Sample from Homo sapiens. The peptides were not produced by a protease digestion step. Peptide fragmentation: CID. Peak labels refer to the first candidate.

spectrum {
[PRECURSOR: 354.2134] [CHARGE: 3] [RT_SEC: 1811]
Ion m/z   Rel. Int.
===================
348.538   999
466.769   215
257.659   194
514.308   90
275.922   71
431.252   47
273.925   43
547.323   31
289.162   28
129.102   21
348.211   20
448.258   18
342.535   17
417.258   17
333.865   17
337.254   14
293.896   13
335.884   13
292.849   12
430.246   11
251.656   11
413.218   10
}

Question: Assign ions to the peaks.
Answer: 289.16: y2; 417.26: y3; 514.31: y4; 257.66: y4++; 431.25: y7++; 466.77: y8++; 448.26: b4; 547.32: b5; 430.25: b4-H2O; 348.21: precursor-H2O+++; 348.54: precursor-NH3+++

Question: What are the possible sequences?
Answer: KAFTVPKNR
ID confidence: 99%

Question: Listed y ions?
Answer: y2, y3, y4, y7 and y8.

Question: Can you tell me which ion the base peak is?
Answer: Ion precursor-NH3+++ is the peak at m/z 348.538: the whole peptide after loss of ammonia.